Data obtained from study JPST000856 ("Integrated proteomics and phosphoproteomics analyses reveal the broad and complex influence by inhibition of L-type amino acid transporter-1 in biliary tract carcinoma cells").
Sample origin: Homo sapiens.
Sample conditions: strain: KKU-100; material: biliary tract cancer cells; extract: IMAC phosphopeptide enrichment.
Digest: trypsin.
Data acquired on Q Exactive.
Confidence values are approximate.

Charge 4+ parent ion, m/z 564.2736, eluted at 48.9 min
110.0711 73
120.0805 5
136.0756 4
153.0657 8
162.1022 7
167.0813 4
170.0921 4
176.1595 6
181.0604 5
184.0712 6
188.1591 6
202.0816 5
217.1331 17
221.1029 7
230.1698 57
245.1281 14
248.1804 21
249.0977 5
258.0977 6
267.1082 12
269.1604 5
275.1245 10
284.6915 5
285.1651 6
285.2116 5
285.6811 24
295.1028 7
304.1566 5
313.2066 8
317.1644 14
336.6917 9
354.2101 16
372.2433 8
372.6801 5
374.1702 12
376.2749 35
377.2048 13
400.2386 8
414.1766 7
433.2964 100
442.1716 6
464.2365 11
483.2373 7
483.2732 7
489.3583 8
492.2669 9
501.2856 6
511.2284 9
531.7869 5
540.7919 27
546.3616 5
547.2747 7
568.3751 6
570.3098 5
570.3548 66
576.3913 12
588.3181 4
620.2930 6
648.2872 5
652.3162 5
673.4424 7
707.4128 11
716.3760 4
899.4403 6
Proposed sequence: [TMT6plex]-M[Oxidation]STSQNS[Phospho]IPFEHHGK[TMT6plex]
Probability: 80%
Other possibilities: [TMT6plex]-M[Oxidation]ST[Phospho]SQNSIPFEHHGK[TMT6plex] [10%]; [TMT6plex]-M[Oxidation]STS[Phospho]QNSIPFEHHGK[TMT6plex] [5%]
Organism: Homo sapiens; Precursor neutral mass: 2253.065 Da
Annotated peaks, taking the likeliest candidate:
110.0711 73 imm. H
120.0805 5 imm. F
136.0756 4 unassigned
153.0657 8 unassigned
162.1022 7 unassigned
167.0813 4 unassigned
170.0921 4 unassigned
176.1595 6 unassigned
181.0604 5 unassigned
184.0712 6 unassigned
188.1591 6 unassigned
202.0816 5 unassigned
217.1331 17 internal PF-CO
221.1029 7 unassigned
230.1698 57 tag ion
245.1281 14 internal PF
248.1804 21 unassigned
249.0977 5 internal EH-H2O
258.0977 6 unassigned
267.1082 12 internal EH
269.1604 5 unassigned
275.1245 10 internal HH
284.6915 5 unassigned
285.1651 6 unassigned
285.2116 5 unassigned
285.6811 24 y(3)++
295.1028 7 unassigned
304.1566 5 unassigned
313.2066 8 unassigned
317.1644 14 unassigned
336.6917 9 unassigned
354.2101 16 y(4)++
372.2433 8 unassigned
372.6801 5 unassigned
374.1702 12 internal PFE
376.2749 35 y(1)
377.2048 13 b(1)
400.2386 8 b(2)-CH4SO
414.1766 7 internal FEH
433.2964 100 y(2)
442.1716 6 unassigned
464.2365 11 b(2)
483.2373 7 unassigned
483.2732 7 unassigned
489.3583 8 unassigned
492.2669 9 y(6)++
501.2856 6 b(3)-CH4SO
511.2284 9 internal PFEH
531.7869 5 y(7)-H2O++
540.7919 27 y(7)++
546.3616 5 unassigned
547.2747 7 b(3)-H2O
568.3751 6 unassigned
570.3098 5 unassigned
570.3548 66 y(3)
576.3913 12 unassigned
588.3181 4 b(4)-CH4SO
620.2930 6 unassigned
648.2872 5 internal PFEHH
652.3162 5 b(4)
673.4424 7 unassigned
707.4128 11 y(4)
716.3760 4 b(5)-CH4SO
899.4403 6 unassigned